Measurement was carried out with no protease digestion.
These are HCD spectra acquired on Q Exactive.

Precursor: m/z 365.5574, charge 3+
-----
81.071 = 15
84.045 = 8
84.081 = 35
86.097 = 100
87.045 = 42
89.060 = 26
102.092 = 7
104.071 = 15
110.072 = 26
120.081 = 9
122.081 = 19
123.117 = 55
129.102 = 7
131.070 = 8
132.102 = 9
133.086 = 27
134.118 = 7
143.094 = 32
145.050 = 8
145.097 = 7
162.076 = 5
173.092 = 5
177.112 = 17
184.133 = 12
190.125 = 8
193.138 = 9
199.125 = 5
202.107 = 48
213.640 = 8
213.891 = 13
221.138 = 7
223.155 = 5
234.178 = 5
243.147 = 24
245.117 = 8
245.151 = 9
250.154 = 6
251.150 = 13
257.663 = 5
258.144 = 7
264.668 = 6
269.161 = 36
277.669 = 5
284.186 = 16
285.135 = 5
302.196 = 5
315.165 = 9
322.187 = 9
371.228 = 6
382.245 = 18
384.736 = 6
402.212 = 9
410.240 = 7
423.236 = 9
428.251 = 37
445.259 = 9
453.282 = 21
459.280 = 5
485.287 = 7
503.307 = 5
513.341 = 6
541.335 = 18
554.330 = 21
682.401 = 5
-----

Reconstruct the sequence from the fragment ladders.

With m/z 365.5574 and charge 3+, the precursor has a neutral mass of 1093.650 Da.

For the y series, read from the C-terminus and start from water plus a proton (19.018):
y1 132.102: +113.084 = L/I
y2 269.161: +137.059 = H
y3 382.245: +113.084 = L/I
y4 453.282: +71.037 = A
y5 554.330: +101.048 = T
From the final y ion to the full peptide (MH+): 540.33 = residues not identified by this step

The b series goes from the N-terminus, and its starting value is a proton (1.007):
b2 258.144: +257.137 = maybe E + K, or R + T; order not shown
b3 371.228: +113.084 = L/I
b4 428.251: +57.023 = G
b5 541.335: +113.084 = L/I

From these steps alone: <257.137>LGLTALHL. Any L could be I.

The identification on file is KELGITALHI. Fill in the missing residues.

Gap 257.137 -> KE (257.138)
The peptide's calculated mass is 1093.650 Da.

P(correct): 99%
Annotation: 86.097 imm L/I, 428.251 b4, 269.161 y2, 84.081 imm K-NH3, 110.072 imm H, 554.330 y5, 453.282 y4, 541.335 b5, 382.245 y3, 177.112 b3-H2O(2+), 251.150 y2-H2O, 132.102 y1, 322.187 internal ALH, 423.236 internal TALH, 84.045 imm E-H2O, 258.144 b2, 410.240 b4-H2O, 513.341 a5, 371.228 b3, 277.669 y5(2+)